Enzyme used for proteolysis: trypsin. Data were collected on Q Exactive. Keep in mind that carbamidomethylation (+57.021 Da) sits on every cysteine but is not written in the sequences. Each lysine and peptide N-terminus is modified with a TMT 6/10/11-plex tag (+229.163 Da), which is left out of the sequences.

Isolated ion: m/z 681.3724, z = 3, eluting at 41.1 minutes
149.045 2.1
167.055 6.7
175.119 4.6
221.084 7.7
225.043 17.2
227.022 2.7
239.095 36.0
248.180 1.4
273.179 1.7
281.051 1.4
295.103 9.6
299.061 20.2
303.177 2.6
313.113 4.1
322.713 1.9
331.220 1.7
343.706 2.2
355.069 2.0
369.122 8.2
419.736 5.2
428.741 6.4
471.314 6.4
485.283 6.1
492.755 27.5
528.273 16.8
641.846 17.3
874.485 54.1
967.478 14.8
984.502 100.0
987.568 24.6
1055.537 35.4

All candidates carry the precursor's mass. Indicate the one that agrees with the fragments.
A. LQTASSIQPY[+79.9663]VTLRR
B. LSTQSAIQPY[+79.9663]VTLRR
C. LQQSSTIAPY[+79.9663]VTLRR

Choose C, LQQSSTIAPY[+79.9663]VTLRR.

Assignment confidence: 99%
Peak identities:
m/z 175.119: y1
m/z 273.179: y4++
m/z 322.713: y5++
m/z 331.220: y2
m/z 471.314: b2
m/z 492.755: y7++
m/z 528.273: y8++
m/z 874.485: b6
m/z 967.478: y7-NH3
m/z 984.502: y7
m/z 987.568: b7
m/z 1055.537: y8